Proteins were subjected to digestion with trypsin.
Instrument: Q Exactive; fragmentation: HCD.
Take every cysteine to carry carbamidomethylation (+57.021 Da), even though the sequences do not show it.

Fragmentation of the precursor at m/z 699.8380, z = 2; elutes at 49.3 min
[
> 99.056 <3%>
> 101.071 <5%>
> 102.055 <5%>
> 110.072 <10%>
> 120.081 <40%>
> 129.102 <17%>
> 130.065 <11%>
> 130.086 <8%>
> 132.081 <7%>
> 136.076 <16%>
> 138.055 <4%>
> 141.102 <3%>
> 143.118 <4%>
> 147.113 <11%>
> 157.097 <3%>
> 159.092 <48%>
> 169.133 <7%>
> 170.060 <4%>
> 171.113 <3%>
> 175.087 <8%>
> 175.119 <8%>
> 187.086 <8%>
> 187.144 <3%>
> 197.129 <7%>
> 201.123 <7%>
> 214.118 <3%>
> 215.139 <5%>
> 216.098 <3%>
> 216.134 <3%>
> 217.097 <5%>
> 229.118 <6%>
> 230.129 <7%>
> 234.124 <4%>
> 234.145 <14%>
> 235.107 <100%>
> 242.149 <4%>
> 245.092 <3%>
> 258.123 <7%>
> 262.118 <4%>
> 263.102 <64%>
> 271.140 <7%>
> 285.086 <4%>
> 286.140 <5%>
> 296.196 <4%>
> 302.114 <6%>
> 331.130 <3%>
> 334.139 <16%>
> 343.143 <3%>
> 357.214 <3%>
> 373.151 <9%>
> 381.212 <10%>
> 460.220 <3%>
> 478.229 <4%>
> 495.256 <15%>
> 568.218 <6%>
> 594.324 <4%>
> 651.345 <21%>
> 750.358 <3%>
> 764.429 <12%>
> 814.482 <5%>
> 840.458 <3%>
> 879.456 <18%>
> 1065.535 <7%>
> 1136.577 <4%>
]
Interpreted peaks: y1 +K at 147.113 | y2 +S at 234.145 | y3 +F at 381.212 | y4 +N at 495.256 | y5 +V at 594.324 | y6 +G at 651.345 | y7 +L at 764.429 | y8 +D at 879.456 | y9 +W at 1065.535 | y10 +A at 1136.577 | b2 +DF at 263.102 | b3 +A at 334.139 | y1-H2O at 129.102 | y1-NH3 at 130.086 | y2-H2O at 216.134 | y4-NH3 at 478.229 | b2-H2O at 245.092 | a2 at 235.107 | int(LG-CO) at 143.118 | int(GV) at 157.097 | int(LG) at 171.113 | int(DL-CO) at 201.123 | int(VN) at 214.118 | int(DL) at 229.118 | int(AW-CO) at 230.129 | int(NF-CO) at 234.124 | int(AW) at 258.123 | int(NF) at 262.118 | int(GVN) at 271.140 | int(DLG) at 286.140 | int(WD) at 302.114 | int(AWD) at 373.151 | immonium F at 120.081 | immonium W at 159.092
Match: DFAWDLGVNFSK
Confidence: 0.99
Modifications: none; Calculated mass: 1397.6616 Da; Intensity explained: 75%; Cleavages seen: 10 of 11; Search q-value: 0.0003; Stretches of unproven order: D1-F2